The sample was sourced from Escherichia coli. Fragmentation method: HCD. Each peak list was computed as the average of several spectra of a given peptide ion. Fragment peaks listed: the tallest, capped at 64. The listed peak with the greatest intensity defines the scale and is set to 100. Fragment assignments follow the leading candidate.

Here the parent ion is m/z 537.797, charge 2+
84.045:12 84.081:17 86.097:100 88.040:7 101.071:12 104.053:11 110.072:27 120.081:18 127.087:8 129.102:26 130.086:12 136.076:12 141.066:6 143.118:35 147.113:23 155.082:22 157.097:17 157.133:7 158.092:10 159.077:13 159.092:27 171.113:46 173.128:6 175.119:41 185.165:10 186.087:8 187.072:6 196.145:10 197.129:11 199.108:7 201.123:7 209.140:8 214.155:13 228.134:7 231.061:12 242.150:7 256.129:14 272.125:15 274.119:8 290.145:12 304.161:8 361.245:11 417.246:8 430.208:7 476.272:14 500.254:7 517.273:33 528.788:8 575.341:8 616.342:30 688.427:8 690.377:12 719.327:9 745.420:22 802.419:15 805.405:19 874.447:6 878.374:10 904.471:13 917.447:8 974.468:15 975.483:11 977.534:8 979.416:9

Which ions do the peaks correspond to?
147.113: y1+ +K, 361.245: y3+ +TI, 476.272: y4+ +N(deam), 575.341: y5+ +V, 688.427: y6+ +L, 977.534: y9+ +GTM, 155.082: b2+ +PG, 256.129: b3+ +T, 500.254: b5+ +ML, 129.102: y1-H2O+, 130.086: y1-NH3+, 127.087: a2+, 228.134: a3+, 528.788: precursor-H2O++, 84.081: imm. K-NH3, 86.097: imm. L/I, 104.053: imm. M

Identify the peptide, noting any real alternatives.
PGTMLVN(deam)TIK (0.99)